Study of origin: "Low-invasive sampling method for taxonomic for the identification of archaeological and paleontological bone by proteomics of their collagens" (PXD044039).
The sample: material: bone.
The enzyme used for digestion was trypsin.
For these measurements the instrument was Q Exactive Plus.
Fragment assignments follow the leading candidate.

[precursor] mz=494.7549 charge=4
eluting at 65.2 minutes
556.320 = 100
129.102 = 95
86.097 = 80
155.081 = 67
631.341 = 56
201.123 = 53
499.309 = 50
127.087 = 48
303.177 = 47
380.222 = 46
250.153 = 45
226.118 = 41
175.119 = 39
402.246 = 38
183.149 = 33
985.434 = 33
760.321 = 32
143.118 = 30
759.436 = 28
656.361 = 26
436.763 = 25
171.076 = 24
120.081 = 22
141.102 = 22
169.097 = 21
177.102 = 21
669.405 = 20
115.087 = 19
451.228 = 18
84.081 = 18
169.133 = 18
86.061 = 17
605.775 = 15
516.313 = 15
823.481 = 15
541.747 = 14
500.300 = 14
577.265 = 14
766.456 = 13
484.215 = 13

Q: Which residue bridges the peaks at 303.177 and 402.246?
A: A difference of 99.069 is observed; it matches valine (V), residue mass 99.068.

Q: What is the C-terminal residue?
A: Arginine, symbol R.

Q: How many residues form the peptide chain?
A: Residues: 22.

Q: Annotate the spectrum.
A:
m/z 86.097: imm. L/I
m/z 175.119: y1
m/z 226.118: internal-GPA
m/z 250.153: y5 2+
m/z 303.177: y3
m/z 402.246: y4
m/z 451.228: internal-PAGPAG
m/z 484.215: b11-H2O 2+
m/z 541.747: b12 2+
m/z 556.320: y6
m/z 577.265: b13 2+
m/z 605.775: b14 2+
m/z 669.405: y7
m/z 760.321: b8
m/z 766.456: y8
m/z 823.481: y9
m/z 985.434: b11

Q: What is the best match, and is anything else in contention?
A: SGDRGETGPAGPAGPIGPVGAR - 0.99

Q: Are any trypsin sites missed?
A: 1 in total, after R4.